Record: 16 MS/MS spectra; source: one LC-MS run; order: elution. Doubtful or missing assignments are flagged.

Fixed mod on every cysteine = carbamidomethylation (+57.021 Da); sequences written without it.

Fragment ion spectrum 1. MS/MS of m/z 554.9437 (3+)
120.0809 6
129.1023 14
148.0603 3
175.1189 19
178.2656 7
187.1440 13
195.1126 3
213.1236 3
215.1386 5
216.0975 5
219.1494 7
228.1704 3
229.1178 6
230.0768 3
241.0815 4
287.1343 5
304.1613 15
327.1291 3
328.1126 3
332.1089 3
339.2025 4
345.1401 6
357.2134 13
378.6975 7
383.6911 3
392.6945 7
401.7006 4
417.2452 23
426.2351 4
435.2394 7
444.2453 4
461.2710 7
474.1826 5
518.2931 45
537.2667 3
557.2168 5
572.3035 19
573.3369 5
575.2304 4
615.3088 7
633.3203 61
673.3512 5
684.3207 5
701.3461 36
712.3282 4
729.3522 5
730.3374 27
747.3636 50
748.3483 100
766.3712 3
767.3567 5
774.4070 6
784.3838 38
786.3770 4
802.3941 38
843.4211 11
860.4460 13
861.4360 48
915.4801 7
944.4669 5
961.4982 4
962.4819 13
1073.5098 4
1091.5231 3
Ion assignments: y1 = 175.1189, y2 = 304.1613, y3 = 417.2452, y4 = 518.2931, y5 = 633.3203, y6 = 748.3483, y7 = 861.4360, y8 = 962.4819, y9 = 1091.5231, b2 = 228.1704, b3 = 357.2134, b4 = 444.2453, b5 = 572.3035, b6 = 701.3461, b7 = 802.3941, b7(2+) = 401.7006, b8 = 915.4801, y2-NH3 = 287.1343, y5-H2O = 615.3088, y6-H2O = 730.3374, y7-H2O = 843.4211, y8-H2O = 944.4669, y9-H2O = 1073.5098, b3-H2O = 339.2025, b4-H2O = 426.2351, b6-NH3 = 684.3207, b7-H2O = 784.3838, b7-H2O(2+) = 392.6945, a6 = 673.3512, TL-CO internal = 187.1440, TL internal = 215.1386, SQ internal = 216.0975, VE internal = 229.1178, ESQ-H2O internal = 327.1291, N[+0.9840]DT internal = 332.1089, ESQ internal = 345.1401, ESQE internal = 474.1826
Suggested sequence: KVESQETLN[+0.9840]DTIER, probability 95%

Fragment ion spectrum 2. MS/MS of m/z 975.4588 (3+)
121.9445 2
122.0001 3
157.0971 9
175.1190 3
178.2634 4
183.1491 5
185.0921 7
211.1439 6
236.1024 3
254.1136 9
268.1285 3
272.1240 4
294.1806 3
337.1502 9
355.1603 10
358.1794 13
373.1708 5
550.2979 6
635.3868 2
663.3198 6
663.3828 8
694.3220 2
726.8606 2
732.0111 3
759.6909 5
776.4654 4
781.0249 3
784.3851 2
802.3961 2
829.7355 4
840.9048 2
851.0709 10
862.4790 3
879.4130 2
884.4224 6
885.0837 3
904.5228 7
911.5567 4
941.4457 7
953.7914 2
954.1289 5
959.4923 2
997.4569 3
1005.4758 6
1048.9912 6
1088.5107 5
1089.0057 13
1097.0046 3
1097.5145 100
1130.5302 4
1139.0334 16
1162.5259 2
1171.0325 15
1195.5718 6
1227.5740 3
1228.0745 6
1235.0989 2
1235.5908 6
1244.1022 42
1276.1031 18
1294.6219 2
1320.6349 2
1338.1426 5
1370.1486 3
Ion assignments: y1 = 175.1190, y5 = 663.3198, y13(2+) = 726.8606, y15(2+) = 840.9048, y16(2+) = 884.4224, y17(2+) = 941.4457, y18(2+) = 1005.4758, y19(2+) = 1048.9912, y20(2+) = 1097.5145, y21(2+) = 1171.0325, y22(2+) = 1227.5740, y23(2+) = 1276.1031, y25(2+) = 1370.1486, b2 = 185.0921, b3 = 272.1240, b4 = 373.1708, y6-NH3 = 802.3961, y20-H2O(2+) = 1088.5107, y20-NH3(2+) = 1089.0057, y21-CH4SO(2+) = 1139.0334, y21-NH3(2+) = 1162.5259, y22-CH4SO(2+) = 1195.5718, y23-CH4SO(2+) = 1244.1022, y25-CH4SO(2+) = 1338.1426, b3-H2O = 254.1136, b4-H2O = 355.1603, a2 = 157.0971, parent-CH4SO(3+) = 953.7914, PI-CO internal = 183.1491, PI internal = 211.1439, PIM[+15.9949] internal = 358.1794, parent-CH4SO(3+) 13C = 954.1289, y22(2+) 13C = 1228.0745
Suggested sequence: SPSTPIM[+15.9949]PSQNSNNSSSTSAIRPNNYR as its M+1 isotope, probability 99%

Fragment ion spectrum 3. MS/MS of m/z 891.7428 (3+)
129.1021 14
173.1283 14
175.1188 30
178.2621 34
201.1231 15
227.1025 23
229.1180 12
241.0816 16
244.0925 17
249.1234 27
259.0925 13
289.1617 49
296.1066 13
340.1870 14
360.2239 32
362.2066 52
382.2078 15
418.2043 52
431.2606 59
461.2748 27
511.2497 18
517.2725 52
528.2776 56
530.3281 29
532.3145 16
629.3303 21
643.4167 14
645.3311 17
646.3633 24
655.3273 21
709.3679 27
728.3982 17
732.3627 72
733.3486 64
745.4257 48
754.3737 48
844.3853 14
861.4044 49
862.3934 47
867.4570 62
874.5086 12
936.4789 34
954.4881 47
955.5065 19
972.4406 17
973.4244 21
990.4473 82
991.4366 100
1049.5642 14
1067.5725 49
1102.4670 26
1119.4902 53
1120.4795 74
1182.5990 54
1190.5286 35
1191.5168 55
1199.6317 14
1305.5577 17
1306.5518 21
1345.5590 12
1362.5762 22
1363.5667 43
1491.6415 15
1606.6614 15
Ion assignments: y1 = 175.1188, y2 = 289.1617, y3 = 418.2043, y4 = 517.2725, y5 = 645.3311, y6 = 732.3627, y7 = 861.4044, y8 = 990.4473, y9 = 1119.4902, y10 = 1190.5286, y11 = 1305.5577, y12 = 1362.5762, b5 = 528.2776, b7 = 754.3737, b8 = 867.4570, b9 = 954.4881, b10 = 1067.5725, b11 = 1182.5990, y7-NH3 = 844.3853, y8-H2O = 972.4406, y8-NH3 = 973.4244, y9-NH3 = 1102.4670, y12-NH3 = 1345.5590, b4-NH3 = 382.2078, b5-NH3 = 511.2497, b9-H2O = 936.4789, b10-H2O = 1049.5642, b14-H2O(2+) = 733.3486, LS-CO internal = 173.1283, LS internal = 201.1231, EP internal = 227.1025, LD internal = 229.1180, EE-H2O internal = 241.0816, EN internal = 244.0925, EE internal = 259.0925, PEL internal = 340.1870, PELSLD internal = 655.3273, y11 13C = 1306.5518
Suggested sequence: KAAQEPELSLDQ[+0.9840]GDAEEESQVENR, probability 85%; KAAQEPELSLDQGDAEEESQVENR as its M+1 isotope, probability 5%
A deamidated peptide is hard to tell from a heavier isotope of the unmodified one.

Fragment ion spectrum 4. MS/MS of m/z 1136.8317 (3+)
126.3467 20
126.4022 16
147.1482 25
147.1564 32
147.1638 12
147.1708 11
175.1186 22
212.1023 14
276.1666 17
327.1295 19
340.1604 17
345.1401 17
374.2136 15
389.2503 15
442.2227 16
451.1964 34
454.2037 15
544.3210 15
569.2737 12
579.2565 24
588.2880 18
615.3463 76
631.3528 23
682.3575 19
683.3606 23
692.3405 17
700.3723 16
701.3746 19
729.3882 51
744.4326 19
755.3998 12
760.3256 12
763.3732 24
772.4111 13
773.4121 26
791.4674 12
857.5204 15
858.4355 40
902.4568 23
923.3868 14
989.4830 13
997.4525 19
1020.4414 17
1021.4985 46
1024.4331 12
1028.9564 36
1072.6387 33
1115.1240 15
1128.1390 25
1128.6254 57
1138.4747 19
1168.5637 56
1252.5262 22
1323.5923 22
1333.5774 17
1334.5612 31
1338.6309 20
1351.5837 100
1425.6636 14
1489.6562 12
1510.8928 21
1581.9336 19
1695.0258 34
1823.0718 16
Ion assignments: y1 = 175.1186, y2 = 276.1666, y3 = 389.2503, y5 = 615.3463, y6 = 729.3882, y7 = 858.4355, y8 = 1021.4985, y9 = 1168.5637, y12 = 1489.6562, y17(2+) = 1028.9564, b8 = 760.3256, b9 = 923.3868, b10 = 1024.4331, b11 = 1138.4747, b13 = 1252.5262, b14 = 1351.5837, y11-CH4SO = 1338.6309, y12-CH4SO = 1425.6636, y17-NH3(2+) = 1020.4414, b4-NH3 = 340.1604, b14-H2O = 1333.5774, b14-NH3 = 1334.5612, a14 = 1323.5923, PN internal = 212.1023, PNQN internal = 454.2037
Suggested sequence: KGGNSDSNYTNGGVPNQNNSSM[+15.9949]FYENPEITR as its M+1 isotope, probability 99%

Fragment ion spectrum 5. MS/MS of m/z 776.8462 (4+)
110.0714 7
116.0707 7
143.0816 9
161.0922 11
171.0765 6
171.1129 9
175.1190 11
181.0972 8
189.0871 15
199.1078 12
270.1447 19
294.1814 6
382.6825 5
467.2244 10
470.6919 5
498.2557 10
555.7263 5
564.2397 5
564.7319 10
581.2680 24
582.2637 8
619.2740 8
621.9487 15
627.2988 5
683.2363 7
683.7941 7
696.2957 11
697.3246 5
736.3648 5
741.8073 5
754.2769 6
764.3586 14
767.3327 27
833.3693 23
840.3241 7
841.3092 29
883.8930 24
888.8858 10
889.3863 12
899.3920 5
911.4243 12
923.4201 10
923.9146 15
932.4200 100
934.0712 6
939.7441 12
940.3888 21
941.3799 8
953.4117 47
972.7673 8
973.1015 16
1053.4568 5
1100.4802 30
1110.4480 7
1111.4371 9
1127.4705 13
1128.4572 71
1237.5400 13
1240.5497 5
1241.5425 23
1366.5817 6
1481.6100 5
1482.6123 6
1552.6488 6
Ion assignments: y1 = 175.1190, y3 = 467.2244, y4 = 581.2680, y5 = 696.2957, y6 = 767.3327, y7 = 953.4117, y8 = 1100.4802, y9 = 1237.5400, y9(2+) = 619.2740, y10 = 1366.5817, y10(2+) = 683.7941, y11 = 1481.6100, y12 = 1552.6488, y13(2+) = 833.3693, y14(2+) = 883.8930, y15(2+) = 932.4200, y15(3+) = 621.9487, y24(3+) = 939.7441, y25(3+) = 972.7673, b2 = 189.0871, b7 = 697.3246, b9 = 899.3920, b11 = 1128.4572, b11(2+) = 564.7319, b12 = 1241.5425, y4-NH3 = 564.2397, y15-H2O(2+) = 923.4201, y15-NH3(2+) = 923.9146, b2-H2O = 171.0765, b3-H2O = 270.1447, b11-H2O = 1110.4480, b11-NH3 = 1111.4371, b11-H2O(2+) = 555.7263, a2 = 161.0922, PT-CO internal = 171.1129, PT-H2O internal = 181.0972, PT internal = 199.1078, PTIAD internal = 498.2557, PTIADE internal = 627.2988, H immonium = 110.0714, y25(3+) 13C = 973.1015, y11 13C = 1482.6123
Suggested sequence: STVSANHSN[+0.9840]NDIPTIADEHFWADNYER, probability 75%; STVSAN[+0.9840]HSNNDIPTIADEHFWADNYER, probability 10%; STVSANHSNN[+0.9840]DIPTIADEHFWADNYER, probability 10%
These differ only in where the modification sits.

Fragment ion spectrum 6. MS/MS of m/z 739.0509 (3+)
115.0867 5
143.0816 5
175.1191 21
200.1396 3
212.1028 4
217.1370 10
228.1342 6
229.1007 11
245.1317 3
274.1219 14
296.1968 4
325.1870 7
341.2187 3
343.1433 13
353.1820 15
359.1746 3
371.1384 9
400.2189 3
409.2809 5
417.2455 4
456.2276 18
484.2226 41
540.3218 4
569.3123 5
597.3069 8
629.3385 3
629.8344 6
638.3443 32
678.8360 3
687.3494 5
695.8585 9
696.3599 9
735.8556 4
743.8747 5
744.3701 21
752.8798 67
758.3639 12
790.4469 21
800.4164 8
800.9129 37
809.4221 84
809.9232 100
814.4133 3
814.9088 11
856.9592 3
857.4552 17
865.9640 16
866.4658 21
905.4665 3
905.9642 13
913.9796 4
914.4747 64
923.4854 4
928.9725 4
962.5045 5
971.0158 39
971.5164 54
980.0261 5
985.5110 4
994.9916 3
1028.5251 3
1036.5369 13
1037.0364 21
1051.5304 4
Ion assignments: -
Suggested sequence: no peptide assigned

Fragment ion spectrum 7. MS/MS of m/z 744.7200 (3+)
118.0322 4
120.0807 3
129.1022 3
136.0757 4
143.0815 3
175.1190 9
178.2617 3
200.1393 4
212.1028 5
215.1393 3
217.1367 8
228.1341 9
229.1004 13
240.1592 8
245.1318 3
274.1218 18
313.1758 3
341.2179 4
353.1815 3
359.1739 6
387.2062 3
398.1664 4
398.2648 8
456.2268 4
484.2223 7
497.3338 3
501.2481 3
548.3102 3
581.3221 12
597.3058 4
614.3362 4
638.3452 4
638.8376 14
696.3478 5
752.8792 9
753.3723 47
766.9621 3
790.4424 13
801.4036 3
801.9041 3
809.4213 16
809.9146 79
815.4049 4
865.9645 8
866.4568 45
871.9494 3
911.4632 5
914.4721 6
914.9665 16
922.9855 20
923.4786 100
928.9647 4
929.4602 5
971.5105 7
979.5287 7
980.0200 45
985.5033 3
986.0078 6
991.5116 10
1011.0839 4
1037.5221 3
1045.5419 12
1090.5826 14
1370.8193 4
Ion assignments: y1 = 175.1190, y6 = 790.4424, y9(2+) = 581.3221, y10(2+) = 638.8376, y11(2+) = 696.3478, y12(2+) = 753.3723, y13(2+) = 809.9146, y14(2+) = 866.4568, y15(2+) = 923.4786, y16(2+) = 980.0200, y17(2+) = 1045.5419, b2 = 143.0815, b3 = 274.1218, b4 = 387.2062, b5 = 501.2481, b6 = 614.3362, y13-NH3(2+) = 801.4036, y15-H2O(2+) = 914.4721, y15-NH3(2+) = 914.9665, y16-NH3(2+) = 971.5105, b5-NH3 = 484.2223, b6-NH3 = 597.3058, LN-CO internal = 200.1393, ML-CO internal = 217.1367, LN internal = 228.1341, ML internal = 245.1318, LNL internal = 341.2179, MLN internal = 359.1739, Y immonium = 136.0757, y13-NH3(2+) 13C = 801.9041
Suggested sequence: AAMLNLINDN[+0.9840]NTRPYILER, probability 95%

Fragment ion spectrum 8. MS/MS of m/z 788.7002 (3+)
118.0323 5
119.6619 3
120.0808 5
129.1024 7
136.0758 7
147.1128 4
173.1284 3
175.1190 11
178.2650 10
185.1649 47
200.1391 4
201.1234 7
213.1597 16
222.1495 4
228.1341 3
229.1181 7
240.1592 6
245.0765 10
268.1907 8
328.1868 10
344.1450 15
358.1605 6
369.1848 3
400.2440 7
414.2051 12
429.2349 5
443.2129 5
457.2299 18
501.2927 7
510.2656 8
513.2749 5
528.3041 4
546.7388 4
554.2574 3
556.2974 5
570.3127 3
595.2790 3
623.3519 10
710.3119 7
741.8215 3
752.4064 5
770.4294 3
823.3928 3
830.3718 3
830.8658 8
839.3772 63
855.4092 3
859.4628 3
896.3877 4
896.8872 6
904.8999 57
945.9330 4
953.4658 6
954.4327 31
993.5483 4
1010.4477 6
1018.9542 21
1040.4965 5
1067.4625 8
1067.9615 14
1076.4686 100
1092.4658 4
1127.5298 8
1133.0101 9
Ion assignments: -
Suggested sequence: unassigned

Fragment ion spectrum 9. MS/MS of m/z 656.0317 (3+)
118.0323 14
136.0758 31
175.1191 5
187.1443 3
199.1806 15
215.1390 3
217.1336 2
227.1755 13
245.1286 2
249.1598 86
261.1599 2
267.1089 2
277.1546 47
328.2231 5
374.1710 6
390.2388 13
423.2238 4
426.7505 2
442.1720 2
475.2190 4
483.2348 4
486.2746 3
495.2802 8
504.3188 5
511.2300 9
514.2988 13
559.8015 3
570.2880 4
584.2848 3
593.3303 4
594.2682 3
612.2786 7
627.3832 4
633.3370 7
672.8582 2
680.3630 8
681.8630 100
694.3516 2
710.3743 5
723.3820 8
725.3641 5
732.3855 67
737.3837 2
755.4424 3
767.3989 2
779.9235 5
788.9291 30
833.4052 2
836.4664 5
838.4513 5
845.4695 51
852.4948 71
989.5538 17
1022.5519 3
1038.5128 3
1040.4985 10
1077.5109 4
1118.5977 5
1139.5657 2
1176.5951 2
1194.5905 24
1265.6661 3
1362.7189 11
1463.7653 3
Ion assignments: y1 = 175.1191, y4 = 514.2988, y5 = 627.3832, y6 = 755.4424, y7 = 852.4948, y7(2+) = 426.7505, y8 = 989.5538, y8(2+) = 495.2802, y9 = 1118.5977, y9(2+) = 559.8015, y10 = 1265.6661, y10(2+) = 633.3370, y11 = 1362.7189, y11(2+) = 681.8630, y12 = 1463.7653, y12(2+) = 732.3855, y13(2+) = 788.9291, y14(2+) = 845.4695, b2 = 277.1546, b3 = 390.2388, y8-H2O(2+) = 486.2746, y11-H2O(2+) = 672.8582, y12-H2O(2+) = 723.3820, y13-H2O(2+) = 779.9235, y14-H2O(2+) = 836.4664, a2 = 249.1598, IT-CO internal = 187.1443, II-CO internal = 199.1806, IT internal = 215.1390, PF-CO internal = 217.1336, II internal = 227.1755, PF internal = 245.1286, EH internal = 267.1089, IIT internal = 328.2231, PFE internal = 374.1710, TPFE internal = 475.2190, PFEH internal = 511.2300, Y immonium = 136.0758
Suggested sequence: YIIITPFEHPQLPLER, probability 99%

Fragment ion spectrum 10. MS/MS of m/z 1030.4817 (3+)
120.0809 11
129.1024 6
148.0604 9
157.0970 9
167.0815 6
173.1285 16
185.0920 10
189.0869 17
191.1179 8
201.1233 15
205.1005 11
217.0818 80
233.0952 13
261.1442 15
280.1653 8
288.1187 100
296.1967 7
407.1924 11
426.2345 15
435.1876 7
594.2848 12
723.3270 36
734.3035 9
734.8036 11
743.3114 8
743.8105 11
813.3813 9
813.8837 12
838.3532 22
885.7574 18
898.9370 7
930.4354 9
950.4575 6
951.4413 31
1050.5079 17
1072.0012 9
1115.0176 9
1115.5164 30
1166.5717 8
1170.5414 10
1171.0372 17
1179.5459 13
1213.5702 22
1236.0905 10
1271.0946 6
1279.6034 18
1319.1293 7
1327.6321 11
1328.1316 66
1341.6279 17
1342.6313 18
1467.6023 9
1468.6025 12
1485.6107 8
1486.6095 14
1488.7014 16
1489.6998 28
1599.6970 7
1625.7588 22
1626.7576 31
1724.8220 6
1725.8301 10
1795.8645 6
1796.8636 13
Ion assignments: y6 = 594.2848, y7 = 723.3270, y8 = 838.3532, y9 = 951.4413, y10 = 1050.5079, y11 = 1213.5702, y12 = 1342.6313, y13 = 1489.6998, y14 = 1626.7576, y14(2+) = 813.8837, y15 = 1725.8301, y16 = 1796.8636, y16(2+) = 898.9370, y19(2+) = 1072.0012, y20(2+) = 1115.5164, y21(2+) = 1179.5459, y22(2+) = 1236.0905, y23(2+) = 1279.6034, y24(2+) = 1328.1316, b2 = 217.0818, b3 = 288.1187, b4 = 435.1876, y21-H2O(2+) = 1170.5414, y21-NH3(2+) = 1171.0372, y23-NH3(2+) = 1271.0946, y24-H2O(2+) = 1319.1293, b9-NH3 = 930.4354, a2 = 189.0869, a4 = 407.1924, PS-CO internal = 157.0970, PS-H2O internal = 167.0815, SL-CO internal = 173.1285, PS internal = 185.0920, SL internal = 201.1233, PSLQ internal = 426.2345, F immonium = 120.0809
Suggested sequence: SEAFPSLQSCSVAVHFQ[+0.9840]YVIDESSGTSR, probability 95%

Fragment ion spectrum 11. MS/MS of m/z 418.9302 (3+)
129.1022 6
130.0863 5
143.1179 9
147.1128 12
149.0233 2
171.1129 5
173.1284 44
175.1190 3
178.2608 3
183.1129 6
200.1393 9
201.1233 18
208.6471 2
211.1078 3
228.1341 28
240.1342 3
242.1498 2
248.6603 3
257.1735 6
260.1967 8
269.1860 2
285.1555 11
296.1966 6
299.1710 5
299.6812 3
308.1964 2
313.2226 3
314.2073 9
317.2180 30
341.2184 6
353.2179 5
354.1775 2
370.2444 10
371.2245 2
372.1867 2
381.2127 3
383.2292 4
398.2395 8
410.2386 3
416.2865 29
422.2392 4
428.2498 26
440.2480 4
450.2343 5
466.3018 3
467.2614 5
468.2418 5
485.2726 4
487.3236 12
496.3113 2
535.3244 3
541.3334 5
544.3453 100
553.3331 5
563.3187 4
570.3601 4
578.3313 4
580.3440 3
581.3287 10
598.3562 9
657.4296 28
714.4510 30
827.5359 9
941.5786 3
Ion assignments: y1 = 147.1128, y2 = 260.1967, y3 = 317.2180, y4 = 416.2865, y4(2+) = 208.6471, y5 = 487.3236, y6 = 544.3453, y7 = 657.4296, y8 = 714.4510, y9 = 827.5359, y10 = 941.5786, b2 = 201.1233, b3 = 314.2073, b4 = 428.2498, b5 = 541.3334, b6 = 598.3562, y1-H2O = 129.1022, y1-NH3 = 130.0863, b2-H2O = 183.1129, b3-H2O = 296.1966, b4-H2O = 410.2386, b6-H2O = 580.3440, b6-NH3 = 581.3287, a2 = 173.1284, a6 = 570.3601, IG-CO internal = 143.1179, IG internal = 171.1129, LN-CO internal = 200.1393, LN internal = 228.1341, LGA internal = 242.1498, NIG internal = 285.1555, GLGA internal = 299.1710, LLN internal = 341.2184, LNIG internal = 398.2395
Suggested sequence: SLLNIGLGAVGLK, probability 99%

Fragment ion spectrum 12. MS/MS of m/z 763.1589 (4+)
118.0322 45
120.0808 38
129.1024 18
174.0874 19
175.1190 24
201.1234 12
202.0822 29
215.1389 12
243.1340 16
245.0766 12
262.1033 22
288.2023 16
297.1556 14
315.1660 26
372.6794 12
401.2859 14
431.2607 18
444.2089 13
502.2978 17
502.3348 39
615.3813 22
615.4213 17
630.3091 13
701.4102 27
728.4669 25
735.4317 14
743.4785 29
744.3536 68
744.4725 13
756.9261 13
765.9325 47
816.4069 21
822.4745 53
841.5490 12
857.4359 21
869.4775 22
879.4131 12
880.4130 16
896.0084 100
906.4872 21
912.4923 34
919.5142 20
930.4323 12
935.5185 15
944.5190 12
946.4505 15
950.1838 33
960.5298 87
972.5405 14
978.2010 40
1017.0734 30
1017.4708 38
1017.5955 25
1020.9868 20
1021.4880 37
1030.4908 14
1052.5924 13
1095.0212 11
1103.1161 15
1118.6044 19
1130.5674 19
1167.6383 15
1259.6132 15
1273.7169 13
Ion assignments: y4 = 431.2607, y5 = 502.2978, y6 = 615.3813, y7 = 728.4669, y8 = 841.5490, b14(2+) = 879.4131, y1-H2O = 129.1024, b17-H2O(2+) = 1020.9868, b18-NH3(2+) = 1095.0212, F immonium = 120.0808, b17-H2O(2+) 13C = 1021.4880
Suggested sequence: LHDENLM[+15.9949]VQRTCLMTVTFLILAGQVK as its M+3 isotope, probability 35%; LHDENLMVQRTCLM[+15.9949]TVTFLILAGQVK as its M+3 isotope, probability 20%
These differ only in where the modification sits.

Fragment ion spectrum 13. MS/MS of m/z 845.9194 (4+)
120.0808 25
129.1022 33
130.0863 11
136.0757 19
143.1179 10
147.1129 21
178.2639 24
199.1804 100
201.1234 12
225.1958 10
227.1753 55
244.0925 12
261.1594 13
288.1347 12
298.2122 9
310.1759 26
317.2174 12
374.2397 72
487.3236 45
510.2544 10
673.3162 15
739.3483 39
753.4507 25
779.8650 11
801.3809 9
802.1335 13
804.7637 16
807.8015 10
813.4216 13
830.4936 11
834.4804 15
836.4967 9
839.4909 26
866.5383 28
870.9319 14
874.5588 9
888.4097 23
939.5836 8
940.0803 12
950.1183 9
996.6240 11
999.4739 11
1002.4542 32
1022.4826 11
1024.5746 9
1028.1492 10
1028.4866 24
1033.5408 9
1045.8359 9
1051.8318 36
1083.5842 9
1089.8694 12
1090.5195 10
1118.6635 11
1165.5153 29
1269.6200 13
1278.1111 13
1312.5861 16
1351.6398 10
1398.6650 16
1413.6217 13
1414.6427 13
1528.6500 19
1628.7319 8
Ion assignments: y1 = 147.1129, y2 = 310.1759, y4 = 510.2544, y5 = 673.3162, y6 = 801.3809, y7 = 888.4097, y8 = 1002.4542, y9 = 1165.5153, y10 = 1312.5861, y11 = 1413.6217, y12 = 1528.6500, y16(2+) = 999.4739, y23(3+) = 950.1183, y25(3+) = 1028.1492, y26(3+) = 1051.8318, b2 = 227.1753, b3 = 298.2122, y1-H2O = 129.1022, y1-NH3 = 130.0863, a2 = 199.1804, F immonium = 120.0808, Y immonium = 136.0757, y25(3+) 13C = 1028.4866
Suggested sequence: LLASFFFAVDRDIEKVDTFYNSQYAEYK as its M+1 isotope, probability 99%

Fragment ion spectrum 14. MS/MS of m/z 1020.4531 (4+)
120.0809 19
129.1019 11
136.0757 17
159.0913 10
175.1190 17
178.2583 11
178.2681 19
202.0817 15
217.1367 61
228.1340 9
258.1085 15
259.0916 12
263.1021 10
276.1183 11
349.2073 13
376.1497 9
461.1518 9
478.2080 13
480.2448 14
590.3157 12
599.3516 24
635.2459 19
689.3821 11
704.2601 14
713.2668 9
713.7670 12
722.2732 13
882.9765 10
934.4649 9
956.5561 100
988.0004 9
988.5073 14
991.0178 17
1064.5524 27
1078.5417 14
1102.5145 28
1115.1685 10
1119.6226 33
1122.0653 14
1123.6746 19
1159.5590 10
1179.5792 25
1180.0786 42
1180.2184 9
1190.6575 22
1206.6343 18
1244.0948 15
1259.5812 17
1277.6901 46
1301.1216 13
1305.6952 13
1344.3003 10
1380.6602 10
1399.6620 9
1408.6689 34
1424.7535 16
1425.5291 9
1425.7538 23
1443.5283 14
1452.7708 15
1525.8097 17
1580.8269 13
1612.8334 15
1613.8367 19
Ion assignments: y3 = 349.2073, y5 = 599.3516, y8 = 956.5561, y9 = 1119.6226, y10 = 1190.6575, y11 = 1277.6901, y12 = 1424.7535, y13 = 1525.8097, y14 = 1612.8334, y19(2+) = 1102.5145, y22(2+) = 1259.5812, b2 = 263.1021, b5 = 635.2459, b6 = 722.2732, y1-H2O = 129.1019, b6-H2O = 704.2601, b13-H2O = 1443.5283, SEDE internal = 461.1518, F immonium = 120.0809, Y immonium = 136.0757, W immonium = 159.0913, y12 13C = 1425.7538, y14 13C = 1613.8367
Suggested sequence: FDGWESSYGDDTTVSNISEDEMSTFSAYPFLHLTTK as its M+1 isotope, probability 90%

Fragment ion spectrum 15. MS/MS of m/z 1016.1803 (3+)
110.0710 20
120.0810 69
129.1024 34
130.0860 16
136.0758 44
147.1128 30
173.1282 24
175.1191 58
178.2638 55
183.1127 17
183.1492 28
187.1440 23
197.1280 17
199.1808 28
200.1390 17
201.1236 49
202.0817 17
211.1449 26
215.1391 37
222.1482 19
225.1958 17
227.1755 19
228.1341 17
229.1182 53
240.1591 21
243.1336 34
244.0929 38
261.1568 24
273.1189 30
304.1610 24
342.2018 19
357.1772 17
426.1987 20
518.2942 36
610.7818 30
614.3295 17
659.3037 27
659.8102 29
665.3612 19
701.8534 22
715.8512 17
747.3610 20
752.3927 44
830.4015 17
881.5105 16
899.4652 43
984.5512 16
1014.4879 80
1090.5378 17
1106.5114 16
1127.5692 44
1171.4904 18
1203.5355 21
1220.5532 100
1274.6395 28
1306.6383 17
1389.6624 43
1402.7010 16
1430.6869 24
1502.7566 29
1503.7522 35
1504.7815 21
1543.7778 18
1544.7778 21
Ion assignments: y1 = 147.1128, y5 = 518.2942, y6 = 665.3612, y7 = 752.3927, y8 = 899.4652, y9 = 1014.4879, y10 = 1127.5692, y11 = 1274.6395, y12 = 1389.6624, y13 = 1502.7566, b9 = 1106.5114, b10 = 1220.5532, b10(2+) = 610.7818, b11(2+) = 659.3037, b12 = 1430.6869, b12(2+) = 715.8512, b13 = 1543.7778, y1-H2O = 129.1024, y1-NH3 = 130.0860, b10-NH3 = 1203.5355, a12 = 1402.7010, LLD internal = 342.2018, F immonium = 120.0810, b11(2+) 13C = 659.8102, y13 13C = 1503.7522, b13 13C = 1544.7778
Suggested sequence: FTELSERDQNPLLLDFIDFSFSNGIK as its M+1 isotope, probability 99%

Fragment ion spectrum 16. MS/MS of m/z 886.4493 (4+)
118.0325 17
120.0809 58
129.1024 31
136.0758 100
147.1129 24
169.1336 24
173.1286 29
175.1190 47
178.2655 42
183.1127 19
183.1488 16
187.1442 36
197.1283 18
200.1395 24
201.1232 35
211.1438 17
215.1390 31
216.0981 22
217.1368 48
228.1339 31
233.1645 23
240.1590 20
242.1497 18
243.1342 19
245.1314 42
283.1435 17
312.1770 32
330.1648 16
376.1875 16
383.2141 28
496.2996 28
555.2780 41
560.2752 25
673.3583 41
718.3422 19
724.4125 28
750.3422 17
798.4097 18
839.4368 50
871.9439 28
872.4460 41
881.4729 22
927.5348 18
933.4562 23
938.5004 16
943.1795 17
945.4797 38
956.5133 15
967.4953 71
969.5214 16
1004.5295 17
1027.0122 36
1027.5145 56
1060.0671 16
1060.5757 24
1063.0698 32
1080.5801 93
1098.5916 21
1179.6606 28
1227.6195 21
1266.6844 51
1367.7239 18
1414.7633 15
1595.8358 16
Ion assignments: y1 = 175.1190, y2 = 312.1770, y3 = 383.2141, y4 = 496.2996, y6 = 724.4125, y7 = 839.4368, y8 = 967.4953, y9 = 1080.5801, y11 = 1266.6844, y12 = 1367.7239, y14(2+) = 798.4097, y15(2+) = 871.9439, y16(2+) = 945.4797, y17(2+) = 1027.0122, b2 = 245.1314, b6 = 673.3583, b9 = 956.5133, b11 = 1098.5916, b12 = 1227.6195, b9-H2O = 938.5004, a2 = 217.1368, VP-CO internal = 169.1336, IS-CO internal = 173.1286, IS-H2O internal = 183.1127, VP internal = 197.1283, IS internal = 201.1232, NT internal = 216.0981, IQ internal = 242.1497, ISE internal = 330.1648, PSVAAE internal = 555.2780, F immonium = 120.0809, Y immonium = 136.0758, y15(2+) 13C = 872.4460, y17(2+) 13C = 1027.5145
Suggested sequence: IMISEVPSVAAEYVYFFNNTSVIQDEVLAHR as its M+1 isotope, probability 99%

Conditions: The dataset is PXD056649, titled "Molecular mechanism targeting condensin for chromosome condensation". Biological source: Saccharomyces cerevisiae. Purified proteins crosslinked with BS3 (or EDC/NHS), resolved by SDS-PAGE, bands reduced, alkylated, digested with GluC plus trypsin or trypsin only; EASY-Spray 50 cm C18 nanoLC, Orbitrap Fusion Lumos, high/high MS and MS2 in Orbitrap. Sample details: material: recombinant full-length Sgo1 with condensin holo-complex; treatment: BS3 crosslinking; extract: gel band, GluC then trypsin digest. Protease used: trypsin. Instrument: Orbitrap Fusion Lumos.